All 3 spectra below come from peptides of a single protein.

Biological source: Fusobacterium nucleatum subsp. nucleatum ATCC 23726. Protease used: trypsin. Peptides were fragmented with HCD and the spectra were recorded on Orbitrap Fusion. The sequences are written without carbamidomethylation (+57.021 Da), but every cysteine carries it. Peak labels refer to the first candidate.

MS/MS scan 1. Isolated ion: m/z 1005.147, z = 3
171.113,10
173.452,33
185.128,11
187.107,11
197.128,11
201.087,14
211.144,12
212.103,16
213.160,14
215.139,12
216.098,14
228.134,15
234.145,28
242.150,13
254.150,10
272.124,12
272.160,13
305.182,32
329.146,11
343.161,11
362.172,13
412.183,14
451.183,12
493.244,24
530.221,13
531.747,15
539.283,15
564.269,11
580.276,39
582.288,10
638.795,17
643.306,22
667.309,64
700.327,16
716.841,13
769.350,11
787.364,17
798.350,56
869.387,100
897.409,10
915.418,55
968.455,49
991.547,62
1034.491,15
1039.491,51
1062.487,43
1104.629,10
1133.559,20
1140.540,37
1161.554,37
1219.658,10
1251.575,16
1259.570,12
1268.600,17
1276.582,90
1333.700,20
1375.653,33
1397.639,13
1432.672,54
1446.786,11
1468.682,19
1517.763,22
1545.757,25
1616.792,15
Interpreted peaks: y2 = 234.145 | y3 = 305.182 | y5 = 493.244 | y6 = 580.276 | y7 = 667.309 | y8 = 798.350 | y9 = 869.387 | y10 = 968.455 | y11 = 1039.491 | y12 = 1140.540 | y13 = 1268.600 | y14 = 1397.639 | y15 = 1468.682 | b4 = 530.221 | b5 = 643.306 | b6 = 700.327 | b7 = 787.364 | b8 = 915.418 | b9 = 1062.487 | b9++ = 531.747 | b10 = 1161.554 | b11 = 1276.582 | b11++ = 638.795 | b12 = 1375.653 | b13 = 1432.672 | b13++ = 716.841 | b14 = 1545.757 | b15 = 1616.792 | y13-NH3 = 1251.575 | b7-H2O = 769.350 | b8-H2O = 897.409 | a9 = 1034.491 | a10 = 1133.559 | a14 = 1517.763 | LG internal = 171.113 | IA internal = 185.128 | AE internal = 201.087 | SQ internal = 216.098 | GIA internal = 242.150 | TAV-H2O internal = 254.150 | DVG internal = 272.124 | TAV internal = 272.160 | AEQ internal = 329.146 | FVD internal = 362.172
Candidate: ERDELGSQFVDVGIAEQTAVAMSSGMASK (near certain, 99%)

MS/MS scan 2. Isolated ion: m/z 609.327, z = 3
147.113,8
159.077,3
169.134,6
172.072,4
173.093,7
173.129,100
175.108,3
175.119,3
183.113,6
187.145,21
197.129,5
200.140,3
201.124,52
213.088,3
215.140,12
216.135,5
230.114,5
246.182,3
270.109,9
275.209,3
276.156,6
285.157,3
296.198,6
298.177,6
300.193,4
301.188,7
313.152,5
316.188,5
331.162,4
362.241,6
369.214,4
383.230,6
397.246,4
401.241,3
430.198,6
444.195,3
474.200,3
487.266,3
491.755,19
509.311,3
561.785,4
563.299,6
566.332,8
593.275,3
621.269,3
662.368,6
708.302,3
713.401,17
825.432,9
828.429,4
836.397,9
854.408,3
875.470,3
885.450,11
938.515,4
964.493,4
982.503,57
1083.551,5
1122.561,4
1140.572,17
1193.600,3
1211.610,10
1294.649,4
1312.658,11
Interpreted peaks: y1 = 147.113 | y2 = 275.209 | y3 = 362.241 | y4 = 509.311 | y5 = 566.332 | y6 = 713.401 | y7 = 828.429 | y8 = 885.450 | y9 = 982.503 | y9++ = 491.755 | y10 = 1083.551 | y11 = 1140.572 | y12 = 1211.610 | y13 = 1312.658 | b2 = 201.124 | b3 = 300.193 | b4 = 401.241 | y9-H2O = 964.493 | y11-H2O = 1122.561 | y11-H2O++ = 561.785 | y12-H2O = 1193.600 | y13-H2O = 1294.649 | b2-H2O = 183.113 | b4-H2O = 383.230 | a2 = 173.129 | GT internal = 159.077 | TA internal = 173.093 | TI-CO internal = 187.145 | TI-H2O internal = 197.129 | TI internal = 215.140 | SK internal = 216.135 | TAG internal = 230.114 | PGD internal = 270.109 | TIT-H2O internal = 298.177 | GTPG internal = 313.152 | TIT internal = 316.188 | TAGT internal = 331.162 | PGDFG internal = 474.200 | PGDFGF internal = 621.269
Candidate: TVVTITAGTPGDFGFSKK (near certain, 99%)

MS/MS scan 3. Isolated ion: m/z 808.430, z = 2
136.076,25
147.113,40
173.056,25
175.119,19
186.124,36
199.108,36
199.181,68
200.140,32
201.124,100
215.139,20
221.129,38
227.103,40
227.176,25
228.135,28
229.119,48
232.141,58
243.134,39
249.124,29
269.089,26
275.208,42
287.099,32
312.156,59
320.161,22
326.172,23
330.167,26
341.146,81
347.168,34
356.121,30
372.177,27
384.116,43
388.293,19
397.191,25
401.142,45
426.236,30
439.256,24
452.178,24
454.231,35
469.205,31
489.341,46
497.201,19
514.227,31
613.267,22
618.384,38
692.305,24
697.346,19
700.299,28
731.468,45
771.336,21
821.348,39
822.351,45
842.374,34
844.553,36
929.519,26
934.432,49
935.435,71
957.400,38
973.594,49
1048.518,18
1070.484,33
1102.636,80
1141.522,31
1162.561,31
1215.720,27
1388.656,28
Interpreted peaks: y1 = 147.113 | y2 = 275.208 | y3 = 388.293 | y4 = 489.341 | y5 = 618.384 | y6 = 731.468 | y7 = 844.553 | y8 = 973.594 | y9 = 1102.636 | y10 = 1215.720 | b2 = 173.056 | b3 = 287.099 | b4 = 401.142 | b5 = 514.227 | b3-H2O = 269.089 | b4-NH3 = 384.116 | b5-NH3 = 497.201 | LEE internal = 372.177
Candidate: DGNNLEELIETLKK (near certain, 99%)

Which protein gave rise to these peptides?
1-deoxy-D-xylulose-5-phosphate synthase (FN1464, Q8R606).

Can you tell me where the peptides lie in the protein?
DGNNLEELIETLKK (216-229), TVVTITAGTPGDFGFSKK (297-314), ERDELGSQFVDVGIAEQTAVAMSSGMASK (315-343).

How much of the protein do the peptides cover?
covered=61; length=583 residues; coverage=10%